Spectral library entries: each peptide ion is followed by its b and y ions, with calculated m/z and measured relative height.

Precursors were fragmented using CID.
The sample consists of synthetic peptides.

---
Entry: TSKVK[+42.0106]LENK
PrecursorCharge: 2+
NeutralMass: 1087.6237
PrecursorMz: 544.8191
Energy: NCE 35
x: [189.087,208.629,261.156,293.682,317.182,337.198,350.224,386.732,390.198,414.745,416.250,450.779,471.766,494.295,503.282,586.356,673.388,699.440,772.456,828.483,900.551,942.525]
intensity: [70,40,330,20,240,50,10,20,130,100,350,999,80,260,310,180,679,230,749,400,160,170]
label: ["b2","b4++","y2","b5++","b3","y5++","b6++","y6++","y3","b7++","b4","y7++","b8++","y8++","y4","b5","y5","b6","y6","b7","y7","b8"]

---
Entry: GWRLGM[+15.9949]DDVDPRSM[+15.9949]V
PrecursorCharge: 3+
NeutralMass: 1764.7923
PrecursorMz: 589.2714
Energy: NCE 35
x: [244.108,254.631,265.122,303.157,352.154,359.179,360.671,400.209,410.205,416.692,467.719,474.206,508.255,513.293,523.740,525.232,570.315,581.253,605.308,627.260,683.802,707.830,717.350,720.334,751.346,761.853,819.403,824.864,832.377,934.430,947.404,1046.472,1049.457,1161.499]
intensity: [40,10,30,110,20,30,80,130,50,30,20,270,20,50,549,70,50,400,999,10,70,40,40,679,30,60,150,280,40,20,110,50,10,60]
label: ["b2","y4++","y2","y5++","y3","b6++","y6++","b3","y7++","b7++","y8++","b8++","y4","b4","b9++","y9++","b5","b10++","y5","y11++","y12++","b12++","b6","y6","b13++","y13++","y7","b14++","b7","y8","b8","b9","y9","b10"]

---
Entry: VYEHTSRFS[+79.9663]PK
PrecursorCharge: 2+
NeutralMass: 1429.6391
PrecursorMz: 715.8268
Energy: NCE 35
x: [244.166,263.139,357.670,392.182,411.164,437.214,451.710,520.240,529.241,558.232,584.761,594.248,630.288,642.774,801.365,873.421,902.413,1020.490,1039.472,1168.515,1187.488,1284.541]
intensity: [909,140,20,90,649,30,50,999,559,440,390,569,619,100,699,949,759,949,320,60,50,30]
label: ["y2","b2","y5++","b3","y3","b7++","y7++","y8++","b4","y4","y9++","b9++","b5","b10++","y6","b7","y7","b8","y8","y9","b9","b10"]

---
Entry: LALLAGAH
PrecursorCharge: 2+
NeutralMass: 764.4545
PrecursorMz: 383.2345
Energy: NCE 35
x: [185.128,227.114,284.135,291.174,298.213,326.692,355.172,411.297,468.257,482.334,581.341,652.378]
intensity: [416,83,277,166,361,83,999,250,305,111,888,166]
label: ["b2","y2","y3","y6++","b3","y7++","y4","b4","y5","b5","y6","y7"]

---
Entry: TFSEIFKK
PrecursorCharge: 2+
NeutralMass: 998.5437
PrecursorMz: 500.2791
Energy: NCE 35
x: [147.113,249.123,275.208,336.155,376.221,422.276,449.755,465.198,535.360,578.282,664.403,725.350,751.435,853.445,898.503]
intensity: [20,180,30,20,50,80,140,30,90,20,90,30,999,30,20]
label: ["y1","b2","y2","b3","y6++","y3","y7++","b4","y4","b5","y5","b6","y6","b7","y7"]